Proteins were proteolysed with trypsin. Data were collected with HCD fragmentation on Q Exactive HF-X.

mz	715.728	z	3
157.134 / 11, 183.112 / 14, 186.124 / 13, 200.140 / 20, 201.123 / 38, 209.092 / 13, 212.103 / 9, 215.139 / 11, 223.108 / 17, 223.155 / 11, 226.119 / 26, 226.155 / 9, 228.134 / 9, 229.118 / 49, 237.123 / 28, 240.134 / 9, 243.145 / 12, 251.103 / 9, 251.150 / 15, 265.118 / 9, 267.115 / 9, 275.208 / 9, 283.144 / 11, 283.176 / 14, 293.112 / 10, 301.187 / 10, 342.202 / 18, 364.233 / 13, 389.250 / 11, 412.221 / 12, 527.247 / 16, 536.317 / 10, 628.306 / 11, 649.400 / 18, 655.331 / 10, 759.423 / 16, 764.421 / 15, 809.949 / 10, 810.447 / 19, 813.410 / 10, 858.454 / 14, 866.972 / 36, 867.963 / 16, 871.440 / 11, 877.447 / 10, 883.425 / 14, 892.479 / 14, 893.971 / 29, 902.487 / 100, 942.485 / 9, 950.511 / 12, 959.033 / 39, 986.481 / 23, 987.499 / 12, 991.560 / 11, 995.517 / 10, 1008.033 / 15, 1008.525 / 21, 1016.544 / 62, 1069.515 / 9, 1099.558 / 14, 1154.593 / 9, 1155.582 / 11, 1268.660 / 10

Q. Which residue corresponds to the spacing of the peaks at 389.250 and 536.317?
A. It works out to 147.067, which fits phenylalanine (F) (residue mass 147.068).

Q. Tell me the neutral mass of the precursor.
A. 2144.162 Da [(m/z − 1.00728) × 3].

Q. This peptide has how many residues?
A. Residues: 18.

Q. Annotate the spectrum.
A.
275.208: y2
389.250: y3
536.317: y4
649.400: y5
764.421: y6
892.479: y7
991.560: y8
759.423: y12++
809.949: y13++
866.972: y14++
902.487: y15++
959.033: y16++
1016.544: y17++
229.118: b2
342.202: b3
858.454: y14-NH3++
893.971: y15-NH3++
950.511: y16-NH3++
1008.033: y17-NH3++
201.123: a2
200.140: internal-QV-CO
215.139: internal-TL
228.134: internal-QV
243.145: internal-NK
810.447: y13++ iso1

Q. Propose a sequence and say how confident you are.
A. IDIANTLREQVQDLFNKK
How sure: firm, 99%
Also possible: none

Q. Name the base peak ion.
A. The peak at m/z 902.487 is assigned to y15++, which represents the last 15 residues (ANTLREQVQDLFNKK), charge 2+.

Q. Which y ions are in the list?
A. y2, y3, y4, y5, y6, y7, y8, y12, y13, y14, y15, y16 and y17.

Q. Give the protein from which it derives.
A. General transcription factor II-I repeat domain-containing protein 1 (Gtf2ird1, Q9JI57), residues 684 to 701 (shared; other genes: 1).

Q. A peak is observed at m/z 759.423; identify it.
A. What appears at m/z 759.423 is y12++, namely the last 12 residues (LREQVQDLFNKK), charge 2+.